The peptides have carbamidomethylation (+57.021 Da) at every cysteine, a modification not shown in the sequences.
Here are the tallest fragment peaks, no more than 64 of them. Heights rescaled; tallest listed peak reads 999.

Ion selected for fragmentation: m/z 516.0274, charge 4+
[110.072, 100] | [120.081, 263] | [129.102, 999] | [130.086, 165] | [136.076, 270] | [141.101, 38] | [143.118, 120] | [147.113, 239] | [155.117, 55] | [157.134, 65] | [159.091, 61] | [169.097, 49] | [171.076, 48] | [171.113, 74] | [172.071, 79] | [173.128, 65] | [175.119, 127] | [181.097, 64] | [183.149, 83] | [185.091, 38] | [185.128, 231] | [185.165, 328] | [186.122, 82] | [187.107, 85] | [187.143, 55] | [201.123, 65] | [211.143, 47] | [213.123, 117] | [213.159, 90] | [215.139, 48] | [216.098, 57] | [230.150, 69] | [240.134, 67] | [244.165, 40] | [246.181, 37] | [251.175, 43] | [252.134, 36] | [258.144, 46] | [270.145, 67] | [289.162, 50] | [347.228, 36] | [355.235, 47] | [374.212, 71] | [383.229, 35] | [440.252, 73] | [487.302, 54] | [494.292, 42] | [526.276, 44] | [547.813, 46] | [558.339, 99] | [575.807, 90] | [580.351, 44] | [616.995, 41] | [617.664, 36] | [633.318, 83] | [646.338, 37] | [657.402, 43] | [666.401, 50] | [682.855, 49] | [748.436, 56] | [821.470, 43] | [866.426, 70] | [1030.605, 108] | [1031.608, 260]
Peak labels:
* 147.113 = y(1) +K
* 246.181 = y(2) +V
* 347.228 = y(3) +T
* 494.292 = y(4) +F
* 866.426 = y(7) +DQE
* 526.276 = y(9) 2+ +GK
* 575.807 = y(10) 2+ +V
* 633.318 = y(11) 2+ +D
* 682.855 = y(12) 2+ +V
* 616.995 = y(17) 3+
* 213.123 = b(2) +(+26)-VS
* 270.145 = b(3) +G
* 383.229 = b(4) +L
* 440.252 = b(5) +G
* 129.102 = y(1)-H2O
* 130.086 = y(1)-NH3
* 252.134 = b(3)-H2O
* 185.128 = a(2)
* 355.235 = a(4)
* 240.134 = internal SGL-H2O
* 258.144 = internal SGL
* 120.081 = immonium F
Best hit: (+26)-VSGLGEKVDVGKDQEFTVK
Chance of being right: 0.80
Other possibilities: n/a

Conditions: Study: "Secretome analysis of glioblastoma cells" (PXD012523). The sample is from Homo sapiens. Sample conditions: strain: LN308 glioblastoma cell line; material: conditioned medium (secretome); medium: serum-free DMEM; extract: ethanol-precipitated proteins, tryptic digest. Protease used: trypsin. Which instrument and fragmentation? Q Exactive and HCD.